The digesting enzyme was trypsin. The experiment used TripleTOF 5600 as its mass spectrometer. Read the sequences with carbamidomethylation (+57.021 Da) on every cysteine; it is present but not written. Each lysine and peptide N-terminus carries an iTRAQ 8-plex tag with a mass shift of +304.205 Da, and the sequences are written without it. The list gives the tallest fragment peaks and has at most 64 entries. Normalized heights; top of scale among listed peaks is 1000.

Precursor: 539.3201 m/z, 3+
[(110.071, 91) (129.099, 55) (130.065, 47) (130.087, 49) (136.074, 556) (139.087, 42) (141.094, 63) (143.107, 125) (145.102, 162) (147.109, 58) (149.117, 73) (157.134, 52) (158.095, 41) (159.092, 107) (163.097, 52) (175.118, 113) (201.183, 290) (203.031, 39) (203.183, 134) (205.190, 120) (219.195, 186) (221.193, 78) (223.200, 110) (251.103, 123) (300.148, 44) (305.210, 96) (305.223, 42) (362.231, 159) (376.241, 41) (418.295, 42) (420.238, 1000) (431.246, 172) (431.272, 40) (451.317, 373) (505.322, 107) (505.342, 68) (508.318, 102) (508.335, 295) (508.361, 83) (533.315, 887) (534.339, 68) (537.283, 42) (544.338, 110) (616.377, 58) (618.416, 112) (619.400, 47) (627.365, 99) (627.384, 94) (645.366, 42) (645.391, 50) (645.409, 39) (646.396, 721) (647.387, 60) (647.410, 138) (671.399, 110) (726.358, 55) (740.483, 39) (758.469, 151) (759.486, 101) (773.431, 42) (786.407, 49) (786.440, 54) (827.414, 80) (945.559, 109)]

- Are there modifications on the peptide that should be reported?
  Negative.

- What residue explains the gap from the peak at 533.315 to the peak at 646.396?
  The peaks are 113.081 apart, matching leucine or isoleucine (L/I) with residue mass 113.084.

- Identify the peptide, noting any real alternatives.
  DLILADYGK
Certainty: very high, 99%

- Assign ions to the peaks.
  [(420.238, "b1+"), (533.315, "b2+"), (646.396, "b3+"), (136.074, "imm. Y"), (451.317, "y1+"), (508.335, "y2+"), (618.416, "a3+"), (671.399, "y3+"), (945.559, "b6+"), (505.322, "a2+"), (759.486, "b4+"), (305.210, "intact tag"), (786.440, "y4+")]

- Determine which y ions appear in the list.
  y1, y2, y3 and y4.

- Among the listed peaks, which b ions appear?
  b1, b2, b3, b4 and b6.